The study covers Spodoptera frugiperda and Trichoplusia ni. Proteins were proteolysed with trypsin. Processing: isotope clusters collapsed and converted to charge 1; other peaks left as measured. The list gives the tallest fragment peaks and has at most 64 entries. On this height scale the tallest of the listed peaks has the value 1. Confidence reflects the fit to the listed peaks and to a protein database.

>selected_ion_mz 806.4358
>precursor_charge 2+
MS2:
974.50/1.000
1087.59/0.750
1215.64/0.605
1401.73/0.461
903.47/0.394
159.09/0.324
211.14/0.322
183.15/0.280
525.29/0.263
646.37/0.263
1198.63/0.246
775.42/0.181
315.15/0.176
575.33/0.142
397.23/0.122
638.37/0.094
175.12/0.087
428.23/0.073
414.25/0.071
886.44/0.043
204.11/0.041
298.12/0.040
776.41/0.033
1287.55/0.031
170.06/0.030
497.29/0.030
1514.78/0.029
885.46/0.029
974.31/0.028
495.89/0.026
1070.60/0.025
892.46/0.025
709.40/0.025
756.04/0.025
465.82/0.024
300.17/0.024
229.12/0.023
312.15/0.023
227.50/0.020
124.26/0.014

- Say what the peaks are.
  imm(W) = 159.09; y1 = 175.12; a2 = 183.15; b2 = 211.14; int. LW = 300.17; int. WQ = 315.15; b3 = 397.23; a4 = 497.29; b4 = 525.29; y5 = 575.33; b5 = 638.37; y6 = 646.37; b6 = 709.40; y7 = 775.42; y8-H2O = 885.46; y8-NH3 = 886.44; y8 = 903.47; y9 = 974.50; y10 = 1087.59; y11-NH3 = 1198.63; y11 = 1215.64; y12 = 1401.73

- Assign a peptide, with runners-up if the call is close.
  PLWQLAQEAGPFVR
Posterior probability: 99%

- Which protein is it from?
  SFRICE_003530 (LOC118262696, A0A2H1V8H9, Spodoptera frugiperda), residues 44 to 57; it is shared, with other genes numbering 2.

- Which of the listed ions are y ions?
  y1, y5, y6, y7, y8, y9, y10, y11 and y12.

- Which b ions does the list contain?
  b2, b3, b4, b5 and b6.